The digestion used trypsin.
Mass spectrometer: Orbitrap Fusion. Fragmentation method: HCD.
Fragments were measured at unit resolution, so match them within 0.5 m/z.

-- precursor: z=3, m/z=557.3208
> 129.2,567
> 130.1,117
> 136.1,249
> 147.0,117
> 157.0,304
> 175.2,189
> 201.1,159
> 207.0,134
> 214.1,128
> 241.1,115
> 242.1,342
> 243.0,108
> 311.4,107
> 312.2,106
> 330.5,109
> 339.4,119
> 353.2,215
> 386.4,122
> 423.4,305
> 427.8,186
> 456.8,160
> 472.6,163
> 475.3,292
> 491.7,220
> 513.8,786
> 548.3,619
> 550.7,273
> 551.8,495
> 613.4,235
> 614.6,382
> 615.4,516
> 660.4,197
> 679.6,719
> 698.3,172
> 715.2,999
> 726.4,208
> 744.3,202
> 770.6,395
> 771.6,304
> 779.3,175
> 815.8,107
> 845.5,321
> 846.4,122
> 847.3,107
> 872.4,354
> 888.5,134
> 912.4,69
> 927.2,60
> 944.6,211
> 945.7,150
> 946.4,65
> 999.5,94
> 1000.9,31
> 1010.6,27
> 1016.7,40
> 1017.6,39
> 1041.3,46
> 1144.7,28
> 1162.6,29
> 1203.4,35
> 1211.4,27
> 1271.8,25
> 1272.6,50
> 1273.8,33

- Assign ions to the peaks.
  147.0 = y1 +K, 660.4 = y5, 845.5 = y7 +GQ, 423.4 = y7++, 944.6 = y8 +V, 472.6 = y8++, 1144.7 = y10 +SI, 1272.6 = y11 +Q, 613.4 = b6, 726.4 = b7 +I, 1010.6 = b10 +VGQ, 456.8 = b13+++ +GYH, 129.2 = y1-H2O, 551.8 = precursor-H2O+++, 136.1 = imm Y, 846.4 = y7 iso1, 945.7 = y8 iso1, 1273.8 = y11 iso1

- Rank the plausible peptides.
  KGIVQSIVGQGYHRK
How sure: very likely
Alternative assignments: none

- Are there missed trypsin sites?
  The sequence shows 2: after K1 and R14.

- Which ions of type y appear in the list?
  y1, y5, y7, y8, y10 and y11.

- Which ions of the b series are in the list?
  b6, b7, b10 and b13.